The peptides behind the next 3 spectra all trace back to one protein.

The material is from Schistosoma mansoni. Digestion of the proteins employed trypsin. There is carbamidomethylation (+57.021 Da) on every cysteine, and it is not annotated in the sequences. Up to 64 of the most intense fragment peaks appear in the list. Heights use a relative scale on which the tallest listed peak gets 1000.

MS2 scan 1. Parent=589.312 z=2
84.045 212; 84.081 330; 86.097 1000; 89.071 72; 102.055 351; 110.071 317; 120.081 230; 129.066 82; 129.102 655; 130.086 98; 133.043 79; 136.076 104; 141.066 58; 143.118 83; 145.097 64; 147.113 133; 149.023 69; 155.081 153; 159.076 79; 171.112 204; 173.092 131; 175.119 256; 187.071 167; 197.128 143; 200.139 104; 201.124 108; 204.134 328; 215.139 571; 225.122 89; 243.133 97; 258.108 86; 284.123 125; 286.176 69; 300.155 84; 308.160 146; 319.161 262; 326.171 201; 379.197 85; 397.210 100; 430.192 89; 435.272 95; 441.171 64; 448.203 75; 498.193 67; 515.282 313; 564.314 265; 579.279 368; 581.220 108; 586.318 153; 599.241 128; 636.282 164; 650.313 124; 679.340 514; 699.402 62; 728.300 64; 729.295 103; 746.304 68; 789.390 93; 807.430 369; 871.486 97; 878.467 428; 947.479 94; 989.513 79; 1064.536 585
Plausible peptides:
#1 IGEAKDELFR | 99%
Assigned peaks:
y1 175.119
y3 435.272
y4 564.314
y5 679.340
y6 807.430
y7 878.467
y9 1064.536
b2 171.112
b3 300.155
y8-H2O 989.513
a2 143.118
int(GEA) 258.108
imm(E-H2O) 84.045
imm(K-NH3) 84.081
imm(L/I) 86.097
imm(E) 102.055
imm(F) 120.081

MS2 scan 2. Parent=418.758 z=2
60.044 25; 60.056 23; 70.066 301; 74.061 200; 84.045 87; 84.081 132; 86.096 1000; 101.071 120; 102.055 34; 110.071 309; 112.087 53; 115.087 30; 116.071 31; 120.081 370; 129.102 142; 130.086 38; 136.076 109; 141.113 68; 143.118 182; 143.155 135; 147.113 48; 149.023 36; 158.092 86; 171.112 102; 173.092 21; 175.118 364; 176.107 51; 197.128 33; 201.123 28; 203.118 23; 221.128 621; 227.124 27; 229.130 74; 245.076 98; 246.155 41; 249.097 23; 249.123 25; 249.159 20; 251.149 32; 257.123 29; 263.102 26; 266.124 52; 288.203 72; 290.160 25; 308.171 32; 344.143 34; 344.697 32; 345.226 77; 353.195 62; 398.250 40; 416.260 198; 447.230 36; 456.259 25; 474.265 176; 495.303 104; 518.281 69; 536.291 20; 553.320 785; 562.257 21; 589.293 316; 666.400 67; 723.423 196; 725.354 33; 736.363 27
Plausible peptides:
#1 LGLHQLR | 99%
Assigned peaks:
y1 175.118
y2 288.203
y3 416.260
y4 553.320
y5 666.400
y6 723.423
b2 171.112
y1-NH3 158.092
y3-H2O 398.250
y4-NH3 536.291
a2 143.118
int(LH) 251.149
int(HQ) 266.124
int(GLH) 308.171
imm(Q-NH3) 84.045
imm(L/I) 86.096
imm(Q) 101.071
imm(H) 110.071
imm(R-NH3) 112.087
Another precursor seems to contribute: TFDEVAR/2 at m/z 419.21, with y2 246.155, b2 249.123, y3 345.226, y4 474.265, y5 589.293, y6 736.363

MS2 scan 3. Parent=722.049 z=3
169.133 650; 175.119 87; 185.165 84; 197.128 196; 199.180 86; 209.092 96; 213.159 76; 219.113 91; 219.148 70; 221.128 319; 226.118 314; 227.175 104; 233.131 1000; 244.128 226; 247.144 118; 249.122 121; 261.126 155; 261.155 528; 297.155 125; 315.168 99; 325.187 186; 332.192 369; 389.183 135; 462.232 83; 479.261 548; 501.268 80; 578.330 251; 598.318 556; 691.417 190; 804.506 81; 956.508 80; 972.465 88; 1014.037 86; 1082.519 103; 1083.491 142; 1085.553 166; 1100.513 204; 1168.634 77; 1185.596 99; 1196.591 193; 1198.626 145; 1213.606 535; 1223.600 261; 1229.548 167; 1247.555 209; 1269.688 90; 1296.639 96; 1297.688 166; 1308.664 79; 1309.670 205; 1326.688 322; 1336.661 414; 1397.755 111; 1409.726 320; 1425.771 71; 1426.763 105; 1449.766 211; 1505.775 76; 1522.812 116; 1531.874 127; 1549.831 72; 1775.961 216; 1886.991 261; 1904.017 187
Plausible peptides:
#1 M(ox)LQEDELRDTLLLVFANK | 99%
Assigned peaks:
y2 261.155
y3 332.192
y4 479.261
y5 578.330
y6 691.417
y7 804.506
y13 1531.874
y15 1775.961
b2 261.126
b3 389.183
b10 1247.555
b16 1904.017
y2-NH3 244.128
y3-NH3 315.168
y4-NH3 462.232
b2-CH4SO 197.128
b3-CH4SO 325.187
b10-H2O 1229.548
b11-CH4SO 1296.639
b12-CH4SO 1409.726
b13-CH4SO 1522.812
b16-NH3 1886.991
a2 233.131

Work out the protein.
ADP-ribosylation factor (A0A3Q0KE19).

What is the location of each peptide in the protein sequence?
IGEAKDELFR (100-109), MLQEDELRDTLLLVFANK (110-127), LGLHQLR (143-149).

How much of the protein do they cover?
The sequence coverage is 35 of 181 residues, equal to 19%.